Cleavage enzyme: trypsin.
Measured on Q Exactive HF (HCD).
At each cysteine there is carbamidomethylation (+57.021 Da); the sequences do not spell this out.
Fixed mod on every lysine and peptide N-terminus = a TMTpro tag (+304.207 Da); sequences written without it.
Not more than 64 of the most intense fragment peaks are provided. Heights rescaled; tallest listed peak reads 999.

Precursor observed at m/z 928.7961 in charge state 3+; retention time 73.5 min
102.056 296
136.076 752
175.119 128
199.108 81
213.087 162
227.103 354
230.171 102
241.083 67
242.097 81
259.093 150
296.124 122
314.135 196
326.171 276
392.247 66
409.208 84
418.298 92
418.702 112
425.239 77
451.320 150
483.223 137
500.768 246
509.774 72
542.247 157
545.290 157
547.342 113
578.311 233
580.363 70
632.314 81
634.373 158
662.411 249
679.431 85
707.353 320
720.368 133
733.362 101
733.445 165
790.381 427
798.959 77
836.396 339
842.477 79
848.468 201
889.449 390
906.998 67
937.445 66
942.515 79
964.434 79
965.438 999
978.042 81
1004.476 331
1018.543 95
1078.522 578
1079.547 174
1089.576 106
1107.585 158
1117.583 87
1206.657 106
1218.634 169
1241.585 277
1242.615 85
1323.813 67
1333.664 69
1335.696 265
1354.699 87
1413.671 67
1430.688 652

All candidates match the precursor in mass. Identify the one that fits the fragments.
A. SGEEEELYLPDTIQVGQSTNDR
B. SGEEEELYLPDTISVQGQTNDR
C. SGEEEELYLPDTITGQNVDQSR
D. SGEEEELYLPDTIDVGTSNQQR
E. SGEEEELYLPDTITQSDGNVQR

D, which is SGEEEELYLPDTIDVGTSNQQR. Ion types: b and y; matched: 10 for A, 10 for B, 10 for C, 14 for D and 10 for E.

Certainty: very likely
Ions assigned:
m/z 102.06: immonium E
m/z 136.08: immonium Y
m/z 175.12: y1
m/z 213.09: int(PD)
m/z 241.08: int(EE-H2O)
m/z 259.09: int(EE)
m/z 296.12: int(PDT-H2O)
m/z 314.14: int(PDT)
m/z 326.17: int(LPD)
m/z 392.25: b1
m/z 542.25: int(PDTID)
m/z 578.31: b3
m/z 632.31: y5
m/z 707.35: b4
m/z 733.36: y6
m/z 790.38: y7
m/z 836.40: b5
m/z 889.45: y8
m/z 937.45: a6
m/z 965.44: b6
m/z 1004.48: y9
m/z 1078.52: b7
m/z 1241.59: b8
m/z 1413.67: y13-NH3
m/z 1430.69: y13